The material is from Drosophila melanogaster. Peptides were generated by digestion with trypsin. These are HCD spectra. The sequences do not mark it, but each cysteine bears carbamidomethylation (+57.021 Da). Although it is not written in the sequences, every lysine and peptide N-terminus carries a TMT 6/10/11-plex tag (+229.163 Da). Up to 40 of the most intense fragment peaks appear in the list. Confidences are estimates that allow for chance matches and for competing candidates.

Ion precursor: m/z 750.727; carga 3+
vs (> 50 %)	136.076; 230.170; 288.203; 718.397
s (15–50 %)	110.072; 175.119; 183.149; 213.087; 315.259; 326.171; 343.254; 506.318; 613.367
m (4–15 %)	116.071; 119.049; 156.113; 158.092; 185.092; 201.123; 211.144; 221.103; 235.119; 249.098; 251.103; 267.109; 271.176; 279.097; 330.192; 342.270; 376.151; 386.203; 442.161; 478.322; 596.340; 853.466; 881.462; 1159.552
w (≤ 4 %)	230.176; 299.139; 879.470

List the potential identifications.
IYPDYYDVIEHPIDLR [confident]

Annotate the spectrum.
110.072: H immonium
136.076: Y immonium
158.092: y(1)-NH3
175.119: y(1)
183.149: int PI-CO
185.092: int PD-CO
211.144: int PI
213.087: int PD
230.170: whole tag
235.119: int HP
249.098: int EH-H2O
251.103: int DY-CO
267.109: int EH
271.176: y(2)-NH3
279.097: int DY
288.203: y(2)
315.259: a(1)
326.171: int PID
343.254: b(1)
376.151: int YPD
386.203: y(3)-NH3
442.161: int DYY
478.322: a(2)
506.318: b(2)
596.340: y(5)-NH3
613.367: y(5)
718.397: b(4)
853.466: a(5)
879.470: y(7)
881.462: b(5)
1159.552: b(7)

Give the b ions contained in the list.
b1, b2, b4, b5 and b7.